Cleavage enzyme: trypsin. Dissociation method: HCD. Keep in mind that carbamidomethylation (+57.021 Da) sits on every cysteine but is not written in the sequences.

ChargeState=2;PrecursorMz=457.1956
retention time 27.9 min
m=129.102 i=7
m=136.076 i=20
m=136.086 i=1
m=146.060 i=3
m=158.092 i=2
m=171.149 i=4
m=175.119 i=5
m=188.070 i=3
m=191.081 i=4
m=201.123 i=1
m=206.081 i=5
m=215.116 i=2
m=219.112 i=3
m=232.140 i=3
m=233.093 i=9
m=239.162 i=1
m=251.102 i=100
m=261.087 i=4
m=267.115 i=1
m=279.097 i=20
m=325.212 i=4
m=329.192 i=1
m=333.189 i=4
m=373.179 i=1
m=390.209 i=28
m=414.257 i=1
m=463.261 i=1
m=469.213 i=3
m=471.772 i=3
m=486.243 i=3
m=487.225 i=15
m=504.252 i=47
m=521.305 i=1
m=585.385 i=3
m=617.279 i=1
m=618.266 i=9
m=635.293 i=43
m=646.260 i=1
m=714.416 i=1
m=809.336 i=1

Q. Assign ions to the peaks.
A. 175.119: y1 +R; 232.140: y2 +G; 333.189: y3 +T; 390.209: y4 +G; 504.252: y5 +N; 635.293: y6 +M; 279.097: b2 +DY; 158.092: y1-NH3; 215.116: y2-NH3; 373.179: y4-NH3; 486.243: y5-H2O; 487.225: y5-NH3; 617.279: y6-H2O; 618.266: y6-NH3; 261.087: b2-H2O; 251.102: a2; 136.076: imm Y

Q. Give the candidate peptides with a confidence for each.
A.
- DYMNGTGR (99%)

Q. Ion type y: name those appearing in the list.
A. y1, y2, y3, y4, y5 and y6.

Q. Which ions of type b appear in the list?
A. b2.